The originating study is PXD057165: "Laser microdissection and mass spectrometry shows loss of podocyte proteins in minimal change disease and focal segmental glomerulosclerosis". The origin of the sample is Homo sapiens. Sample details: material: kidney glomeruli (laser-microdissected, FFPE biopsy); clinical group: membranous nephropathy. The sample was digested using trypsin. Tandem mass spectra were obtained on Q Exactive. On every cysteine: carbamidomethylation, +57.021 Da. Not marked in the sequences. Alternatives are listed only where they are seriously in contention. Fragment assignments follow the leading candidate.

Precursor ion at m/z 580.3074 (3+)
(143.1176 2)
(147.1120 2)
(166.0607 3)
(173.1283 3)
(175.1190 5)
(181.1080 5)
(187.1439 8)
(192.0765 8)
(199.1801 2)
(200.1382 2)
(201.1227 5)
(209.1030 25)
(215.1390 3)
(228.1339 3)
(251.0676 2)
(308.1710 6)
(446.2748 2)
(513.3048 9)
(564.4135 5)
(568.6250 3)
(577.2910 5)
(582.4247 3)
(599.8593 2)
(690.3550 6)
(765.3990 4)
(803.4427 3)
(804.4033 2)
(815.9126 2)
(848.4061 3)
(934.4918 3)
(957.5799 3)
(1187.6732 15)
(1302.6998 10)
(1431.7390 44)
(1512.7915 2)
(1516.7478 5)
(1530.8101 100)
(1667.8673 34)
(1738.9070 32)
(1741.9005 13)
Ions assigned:
175.1190,y1 +R
446.2748,y4 +IAS
957.5799,y8
1187.6732,y10 +TE
1302.6998,y11 +N[Deamidated]
1431.7390,y12 +E
1530.8101,y13 +V
1667.8673,y14 +H
209.1030,b2 +AH
308.1710,b3 +V
1512.7915,y13-H2O
181.1080,a2
1738.9070,p
Putative peptide: AHVEN[Deamidated]TERLIEIASR (confidence 0.98)
Mods: deamidation on N5 | Formula: C73H123N23O26 | Mass error: -0.3 ppm | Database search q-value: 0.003 | Organism: Homo sapiens | Residues the ladder does not order: T6-E7, R8-E11, I12-S14